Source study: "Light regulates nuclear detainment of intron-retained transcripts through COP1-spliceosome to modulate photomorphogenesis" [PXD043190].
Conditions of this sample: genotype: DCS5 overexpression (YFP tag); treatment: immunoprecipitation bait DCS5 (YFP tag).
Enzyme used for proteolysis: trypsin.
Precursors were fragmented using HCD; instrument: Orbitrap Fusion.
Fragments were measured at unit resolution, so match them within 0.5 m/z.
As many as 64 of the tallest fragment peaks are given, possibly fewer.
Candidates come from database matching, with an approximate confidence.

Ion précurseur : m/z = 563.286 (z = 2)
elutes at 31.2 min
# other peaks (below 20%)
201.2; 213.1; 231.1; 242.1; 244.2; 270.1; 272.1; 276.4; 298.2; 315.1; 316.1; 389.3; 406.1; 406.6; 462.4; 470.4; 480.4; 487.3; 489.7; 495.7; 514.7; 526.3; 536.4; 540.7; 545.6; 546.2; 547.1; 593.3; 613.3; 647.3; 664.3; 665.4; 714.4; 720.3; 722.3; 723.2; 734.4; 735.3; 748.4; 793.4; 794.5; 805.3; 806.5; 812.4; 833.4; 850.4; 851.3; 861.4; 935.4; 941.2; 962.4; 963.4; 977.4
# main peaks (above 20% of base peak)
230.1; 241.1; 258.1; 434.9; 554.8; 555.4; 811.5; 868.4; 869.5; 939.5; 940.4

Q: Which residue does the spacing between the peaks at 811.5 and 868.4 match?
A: Peak-to-peak difference 56.9; matches glycine (G), residue mass 57.0.

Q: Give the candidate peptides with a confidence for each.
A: WAGPTSHLEK
Chance of being right: 0.99

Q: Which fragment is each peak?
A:
230.1,a2
241.1,b2-NH3
258.1,b2
298.2,y5-H2O 2+ or b3-NH3
315.1,b3
389.3,y3
434.9,y8 2+
470.4,y9 2+
526.3,y4
613.3,y5
714.4,y6
793.4,y7-H2O
794.5,y7-H2O 13C
811.5,y7
812.4,y7 13C
850.4,b8
868.4,y8
869.5,y8 13C
939.5,y9
940.4,y9 13C

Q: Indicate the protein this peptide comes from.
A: E3 ubiquitin-protein ligase KEG (KEG, Q9FY48), residues 1420 to 1429 (shared; other genes: 3).

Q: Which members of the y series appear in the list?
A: y3, y4, y5, y6, y7, y8 and y9.